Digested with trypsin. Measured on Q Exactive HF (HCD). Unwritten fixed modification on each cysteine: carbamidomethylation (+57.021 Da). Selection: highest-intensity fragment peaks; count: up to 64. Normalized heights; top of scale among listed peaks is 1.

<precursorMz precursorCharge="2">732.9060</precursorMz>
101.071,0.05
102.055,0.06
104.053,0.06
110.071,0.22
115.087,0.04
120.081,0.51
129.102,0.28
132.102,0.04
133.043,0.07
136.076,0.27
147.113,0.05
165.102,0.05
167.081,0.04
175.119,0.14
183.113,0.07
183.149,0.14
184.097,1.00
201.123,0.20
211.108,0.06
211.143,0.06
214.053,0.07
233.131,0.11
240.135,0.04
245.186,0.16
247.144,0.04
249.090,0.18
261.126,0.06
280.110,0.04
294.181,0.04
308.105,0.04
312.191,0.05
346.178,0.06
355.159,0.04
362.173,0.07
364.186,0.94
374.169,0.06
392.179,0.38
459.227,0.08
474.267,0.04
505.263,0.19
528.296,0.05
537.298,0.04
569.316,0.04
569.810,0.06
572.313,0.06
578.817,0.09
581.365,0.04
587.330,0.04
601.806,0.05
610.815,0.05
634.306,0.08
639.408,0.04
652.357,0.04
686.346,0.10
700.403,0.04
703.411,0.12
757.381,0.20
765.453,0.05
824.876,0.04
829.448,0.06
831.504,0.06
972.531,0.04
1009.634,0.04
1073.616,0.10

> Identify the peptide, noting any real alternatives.
K[Succinyl]YLEKPITM[Oxidation]LL
Reliability: 99%

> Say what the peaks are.
y1 at 132.102 | y2 at 245.186 | y6 at 703.411 | y7 at 831.504 | y9 at 1073.616 | b2 at 392.179 | b3 at 505.263 | b4 at 634.306 | b7 at 972.531 | b8^2+ at 537.298 | b9^2+ at 610.815 | y6-CH4SO at 639.408 | y9-CH4SO at 1009.634 | b2-H2O at 374.169 | b8-H2O^2+ at 528.296 | b9-H2O^2+ at 601.806 | a1 at 201.123 | a2 at 364.186 | int. PIT-H2O at 294.181 | int. PIT at 312.191 | int. ITM[Oxidation] at 362.173 | int. PITM[Oxidation] at 459.227 | int. PITM[Oxidation]L at 572.313 | imm(E) at 102.055 | imm(M) at 104.053 | imm(Y) at 136.076

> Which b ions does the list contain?
b2, b3, b4, b7, b8 and b9.

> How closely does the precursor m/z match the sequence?
Against the calculated m/z of 732.9046, the error is +2.0 ppm.